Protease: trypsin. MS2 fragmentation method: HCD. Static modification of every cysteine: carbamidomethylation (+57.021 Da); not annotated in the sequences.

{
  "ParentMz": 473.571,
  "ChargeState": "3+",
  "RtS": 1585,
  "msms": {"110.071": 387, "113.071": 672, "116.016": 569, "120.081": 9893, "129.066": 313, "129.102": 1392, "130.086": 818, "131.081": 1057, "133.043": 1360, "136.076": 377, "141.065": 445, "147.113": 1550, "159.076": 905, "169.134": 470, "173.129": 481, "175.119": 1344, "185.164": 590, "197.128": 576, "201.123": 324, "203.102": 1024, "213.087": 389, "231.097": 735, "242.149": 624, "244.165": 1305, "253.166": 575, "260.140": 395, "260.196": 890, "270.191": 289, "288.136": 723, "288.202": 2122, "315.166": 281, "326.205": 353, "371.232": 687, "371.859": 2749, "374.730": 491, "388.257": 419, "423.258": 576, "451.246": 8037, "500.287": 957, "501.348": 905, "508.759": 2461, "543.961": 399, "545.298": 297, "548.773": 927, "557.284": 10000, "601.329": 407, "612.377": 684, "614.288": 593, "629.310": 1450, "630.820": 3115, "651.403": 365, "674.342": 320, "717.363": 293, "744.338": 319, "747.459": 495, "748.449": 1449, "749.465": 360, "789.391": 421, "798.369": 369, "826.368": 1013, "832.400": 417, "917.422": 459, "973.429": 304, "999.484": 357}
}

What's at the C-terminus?
Arginine, symbol R.

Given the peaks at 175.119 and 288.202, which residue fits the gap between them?
Measured gap 113.083 versus residue mass 113.084: a match to leucine or isoleucine (L/I).

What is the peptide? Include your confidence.
GTFPDAREQEIR
Conf.: 99%

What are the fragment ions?
120.08 is immonium F, 131.08 is a2, 141.07 is b2-H2O, 159.08 is b2, 175.12 is y1, 213.09 is internal PD, 270.19 is y2-H2O, 288.14 is b3-H2O, 288.20 is y2, 371.86 is y9+++, 451.25 is y7++, 508.76 is y8++, 545.30 is y4, 548.77 is y9-NH3++, 557.28 is y9++, 614.29 is b11-NH3++, 630.82 is y10++, 674.34 is y5, 999.48 is y8-NH3